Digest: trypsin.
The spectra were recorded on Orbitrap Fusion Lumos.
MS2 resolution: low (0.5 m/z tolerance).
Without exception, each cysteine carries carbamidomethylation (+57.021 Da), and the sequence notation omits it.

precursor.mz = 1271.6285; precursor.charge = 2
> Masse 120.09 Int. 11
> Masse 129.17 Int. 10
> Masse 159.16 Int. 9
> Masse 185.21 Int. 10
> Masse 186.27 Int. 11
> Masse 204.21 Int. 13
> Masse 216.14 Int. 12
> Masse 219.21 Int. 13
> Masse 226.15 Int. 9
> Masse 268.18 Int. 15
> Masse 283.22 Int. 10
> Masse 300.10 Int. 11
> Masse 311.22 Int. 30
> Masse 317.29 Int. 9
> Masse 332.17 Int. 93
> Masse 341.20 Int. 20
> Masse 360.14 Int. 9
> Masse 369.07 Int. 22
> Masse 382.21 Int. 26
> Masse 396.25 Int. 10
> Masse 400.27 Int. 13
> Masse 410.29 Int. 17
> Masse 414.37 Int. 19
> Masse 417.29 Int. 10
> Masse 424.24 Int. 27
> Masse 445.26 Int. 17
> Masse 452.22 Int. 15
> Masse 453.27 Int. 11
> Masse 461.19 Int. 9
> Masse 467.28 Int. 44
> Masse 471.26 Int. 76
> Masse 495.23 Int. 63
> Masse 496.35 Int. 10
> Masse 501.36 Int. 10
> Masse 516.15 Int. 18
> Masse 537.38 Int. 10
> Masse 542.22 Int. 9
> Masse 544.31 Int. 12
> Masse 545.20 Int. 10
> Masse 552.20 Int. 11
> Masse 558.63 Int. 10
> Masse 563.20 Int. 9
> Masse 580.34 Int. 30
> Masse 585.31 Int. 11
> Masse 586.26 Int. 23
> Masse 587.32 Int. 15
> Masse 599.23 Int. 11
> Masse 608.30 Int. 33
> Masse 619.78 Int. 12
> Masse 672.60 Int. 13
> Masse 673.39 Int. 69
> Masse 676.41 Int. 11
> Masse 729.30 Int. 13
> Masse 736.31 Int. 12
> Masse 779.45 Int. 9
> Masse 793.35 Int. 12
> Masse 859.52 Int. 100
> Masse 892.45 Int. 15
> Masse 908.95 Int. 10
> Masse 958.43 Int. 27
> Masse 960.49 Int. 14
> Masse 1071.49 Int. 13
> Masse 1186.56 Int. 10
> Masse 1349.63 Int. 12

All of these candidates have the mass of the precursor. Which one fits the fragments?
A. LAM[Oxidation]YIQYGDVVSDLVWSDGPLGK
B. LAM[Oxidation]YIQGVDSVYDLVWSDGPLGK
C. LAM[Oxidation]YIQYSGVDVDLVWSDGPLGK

The answer is LAM[Oxidation]YIQGVDSVYDLVWSDGPLGK, option B.

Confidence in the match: 99%
Explained peaks: 129.17: y1-H2O, 159.16: immonium W, 185.21: b2, 204.21: y2, 317.29: y3, 332.17: b3, 396.25: y4-H2O, 414.37: y4, 467.28: a4, 471.26: y5, 495.23: b4, 496.35: b4 13C, 580.34: a5, 586.26: y6, 608.30: b5, 673.39: y7, 736.31: b6, 793.35: b7, 859.52: y8, 892.45: b8, 958.43: y9, 1071.49: y10, 1186.56: y11, 1349.63: y12